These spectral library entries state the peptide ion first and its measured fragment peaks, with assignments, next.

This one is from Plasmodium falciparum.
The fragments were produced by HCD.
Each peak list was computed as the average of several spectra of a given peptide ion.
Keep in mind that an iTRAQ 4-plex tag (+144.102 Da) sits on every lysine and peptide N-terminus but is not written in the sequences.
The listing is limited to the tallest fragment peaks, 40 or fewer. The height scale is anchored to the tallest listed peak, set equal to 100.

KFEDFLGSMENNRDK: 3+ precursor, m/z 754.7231
110.071 <7>
145.108 <17> whole tag
291.215 <89> y1
330.184 <17> y4-17^2+
338.697 <78> y4^2+
347.213 <13> b3^2+
388.232 <8> y2-18
388.268 <7>
392.145 <10> int FED
395.720 <13> y5^2+
403.725 <9>
404.726 <100> b4^2+
405.259 <8>
406.240 <12> y2
464.263 <12>
478.260 <24> b5^2+
504.328 <15>
563.314 <14> b7^2+
569.771 <8>
597.829 <12> b8-18^2+
598.281 <9>
638.339 <11>
639.343 <14>
654.329 <8> y10^2+
662.326 <10>
664.343 <15>
676.388 <20> y4
693.418 <11> b3
727.864 <18> y11^2+
748.722 <7> parent-18^3+
751.423 <8>
790.432 <10> y5
791.425 <8> b4-17
808.445 <45> b4
919.472 <9> y6
955.516 <12> b5
986.480 <13> b14^2+
1050.521 <7> y7
1059.531 <22>
1194.566 <19> y9
Estimated probability: 0.99

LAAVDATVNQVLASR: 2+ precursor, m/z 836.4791
110.071 <12>
136.075 <9>
145.108 <30> whole tag
158.092 <6> y1-17
173.128 <13>
175.118 <8> y1
226.081 <6>
243.108 <6> int NQ
258.192 <16> b1
270.107 <7>
291.215 <37>
329.230 <35> b2
333.188 <15> y3
372.273 <16> a3
400.267 <84> b3
402.248 <12>
404.300 <17>
423.235 <14>
438.282 <6>
446.271 <19> y4
471.340 <23> a4
476.265 <11>
499.336 <38> b4
500.316 <13>
545.340 <10> y5
564.309 <7>
591.321 <6>
614.362 <100> b5
633.367 <8>
658.391 <6>
673.400 <8> y6
685.399 <26> b6
768.436 <12> b7-18
787.442 <28> y7
867.503 <7> b8-18
869.484 <7> y8-17
886.510 <18> y8
987.555 <23> y9
1058.593 <32> y10
1173.623 <12> y11
Estimated probability: 0.99

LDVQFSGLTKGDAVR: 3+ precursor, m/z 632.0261
145.109 <64> whole tag
173.519 <23>
175.119 <70> y1
187.108 <20>
228.134 <15> int VQ
230.199 <21> a1
258.194 <25> b1
291.216 <30>
292.179 <25>
345.225 <100> y3
373.221 <91> b2
388.269 <76>
445.763 <24> y7^2+
472.290 <48> b3
487.339 <30> int LTK
489.316 <14>
500.322 <18>
517.273 <32> y5
530.816 <18> y9^2+
565.288 <16>
574.332 <37> y10^2+
600.348 <56> b4
626.024 <23> parent-18^3+
647.867 <47> y11^2+
699.419 <27>
703.386 <28> y12-17^2+
711.897 <42> y12^2+
747.418 <17> b5
761.430 <44> y13^2+
775.430 <41> b12^2+
777.367 <17>
789.474 <14> y6
810.945 <22> b13^2+
818.943 <62> y14^2+
875.485 <84>
890.521 <32> y7
1060.630 <18> y9
1119.597 <14>
1147.656 <26> y10
1294.723 <19> y11
Estimated probability: 0.99

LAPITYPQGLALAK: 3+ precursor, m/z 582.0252
110.071 <9>
136.076 <100> immonium Y
145.108 <15> whole tag
155.082 <7>
175.108 <9>
197.129 <8>
198.124 <7> int PQ-28
212.104 <7>
226.119 <30> int PQ
231.098 <9>
237.124 <16>
243.134 <9>
258.194 <8> b1
283.141 <26> int PQG
291.216 <71> y1
329.231 <24> b2
362.253 <44> y2
368.229 <7>
404.300 <7>
422.257 <28>
442.253 <9>
471.300 <11> y8^2+
475.337 <32> y3
539.369 <18> b4
543.309 <9>
546.375 <36> y4
569.269 <7>
575.270 <8>
585.320 <24>
622.406 <49> b5-18
640.417 <18> b5
688.351 <9>
716.481 <31> y6
728.426 <8>
729.425 <12>
748.383 <12>
769.387 <10>
785.471 <19> b6-18
803.481 <15> b6
941.593 <8> y8
Estimated probability: 0.99